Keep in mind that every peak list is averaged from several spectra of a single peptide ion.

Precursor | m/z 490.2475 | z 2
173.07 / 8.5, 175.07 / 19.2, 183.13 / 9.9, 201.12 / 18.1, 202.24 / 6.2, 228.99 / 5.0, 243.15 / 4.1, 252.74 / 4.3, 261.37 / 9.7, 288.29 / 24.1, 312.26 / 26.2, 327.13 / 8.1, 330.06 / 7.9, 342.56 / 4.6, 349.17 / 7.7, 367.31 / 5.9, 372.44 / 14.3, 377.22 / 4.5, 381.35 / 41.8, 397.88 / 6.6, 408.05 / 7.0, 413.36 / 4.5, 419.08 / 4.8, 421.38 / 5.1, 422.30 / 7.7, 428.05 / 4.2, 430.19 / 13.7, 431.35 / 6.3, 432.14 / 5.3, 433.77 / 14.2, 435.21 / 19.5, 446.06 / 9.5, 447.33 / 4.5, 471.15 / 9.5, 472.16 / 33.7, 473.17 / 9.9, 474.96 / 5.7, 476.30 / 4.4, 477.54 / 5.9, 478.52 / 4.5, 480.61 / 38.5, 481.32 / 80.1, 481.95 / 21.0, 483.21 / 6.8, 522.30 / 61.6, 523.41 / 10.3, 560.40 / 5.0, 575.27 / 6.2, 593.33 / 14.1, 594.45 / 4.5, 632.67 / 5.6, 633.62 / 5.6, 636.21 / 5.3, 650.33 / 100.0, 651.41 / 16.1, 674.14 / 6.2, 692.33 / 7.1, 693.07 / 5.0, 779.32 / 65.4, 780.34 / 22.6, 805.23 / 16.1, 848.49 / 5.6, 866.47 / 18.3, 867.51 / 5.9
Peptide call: ISEGASM(+15.99)IR (prob. 0.99)
Chemical formula: C39H70N12O15S
Calculated monoisotopic mass: 978.4804 Da
Cleavages seen: 8 of 8
From protein: Pyridoxal 5'-phosphate synthase subunit Pdx1 (pdx1, C6KT50)
Position in protein: 141-149
Organism: Plasmodium falciparum
Order not fixed by the main ion series: none
Ion assignments:
650.33 → y6
481.32 → precursor-H2O 2+
779.32 → y7
522.30 → y4
381.35 → y7-H2O 2+
312.26 → b3-H2O
288.29 → y2
780.34 → y7 iso1
435.21 → y3
175.07 → y1
866.47 → y8
201.12 → b2
651.41 → y6 iso1
805.23 → b8
433.77 → y8 2+
593.33 → y5
430.19 → a5
523.41 → y4 iso1
183.13 → b2-H2O
173.07 → a2
692.33 → b7
575.27 → y5-H2O
867.51 → y8 iso1
848.49 → y8-H2O
594.45 → y5 iso1

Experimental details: Sample organism: Plasmodium falciparum. Fragmentation method: CID. Fragment masses are of low resolution, good to about 0.5 m/z.